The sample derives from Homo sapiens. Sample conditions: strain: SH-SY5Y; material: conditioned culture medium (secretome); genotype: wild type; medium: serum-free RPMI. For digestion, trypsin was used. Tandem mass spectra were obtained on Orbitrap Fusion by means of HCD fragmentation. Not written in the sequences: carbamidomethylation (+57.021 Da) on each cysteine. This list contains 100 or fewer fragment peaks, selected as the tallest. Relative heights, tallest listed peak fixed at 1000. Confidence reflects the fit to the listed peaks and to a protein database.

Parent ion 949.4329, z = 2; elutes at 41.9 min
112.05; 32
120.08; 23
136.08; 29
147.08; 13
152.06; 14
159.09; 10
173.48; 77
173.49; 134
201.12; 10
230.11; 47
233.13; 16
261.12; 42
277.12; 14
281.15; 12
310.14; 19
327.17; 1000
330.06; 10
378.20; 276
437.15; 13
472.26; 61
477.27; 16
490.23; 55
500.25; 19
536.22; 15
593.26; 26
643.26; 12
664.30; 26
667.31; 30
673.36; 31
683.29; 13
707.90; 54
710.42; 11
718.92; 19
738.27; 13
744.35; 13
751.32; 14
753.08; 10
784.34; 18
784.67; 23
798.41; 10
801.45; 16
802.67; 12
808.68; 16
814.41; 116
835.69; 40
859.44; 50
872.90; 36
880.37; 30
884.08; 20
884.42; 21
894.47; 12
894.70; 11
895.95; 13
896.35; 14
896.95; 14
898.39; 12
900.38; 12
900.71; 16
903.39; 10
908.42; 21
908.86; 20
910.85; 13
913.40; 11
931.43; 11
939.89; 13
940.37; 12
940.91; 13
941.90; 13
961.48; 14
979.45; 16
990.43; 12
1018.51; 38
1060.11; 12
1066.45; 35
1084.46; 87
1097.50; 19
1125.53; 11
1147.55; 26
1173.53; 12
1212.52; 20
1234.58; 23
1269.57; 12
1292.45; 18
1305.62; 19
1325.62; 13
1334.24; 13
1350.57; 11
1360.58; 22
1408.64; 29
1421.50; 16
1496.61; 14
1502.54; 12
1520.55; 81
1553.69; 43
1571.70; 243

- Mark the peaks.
  230.11 is y2 +PN; 327.17 is y3 +P; 490.23 is y4 +Y; 814.41 is y7 +PNL; 961.48 is y8 +F; 1018.51 is y9 +G; 1147.55 is y10 +E; 1234.58 is y11 +S; 1305.62 is y12 +A; 593.26 is b6; 664.30 is b7 +A; 751.32 is b8 +S; 880.37 is b9 +E; 1084.46 is b11 +GF; 1408.64 is b14 +PNL; 1571.70 is b15 +Y; 310.14 is y3-NH3; 1066.45 is b11-H2O; 1553.69 is b15-H2O; 940.91 is p-NH3^2; 233.13 is internal YP-CO; 261.12 is internal YP; 472.26 is internal FPNL; 120.08 is imm. F; 136.08 is imm. Y

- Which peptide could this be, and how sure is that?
  GESGYVASEGFPNLYPPN
Match confidence: 99%

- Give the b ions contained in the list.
  b6, b7, b8, b9, b11, b14 and b15.

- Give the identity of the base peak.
  The m/z 327.17 peak is y3, meaning the last 3 residues (PPN), charge 1+.

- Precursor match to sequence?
  m/z calculated: 949.4338. Resulting error: -0.9 ppm.

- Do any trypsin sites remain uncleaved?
  None present.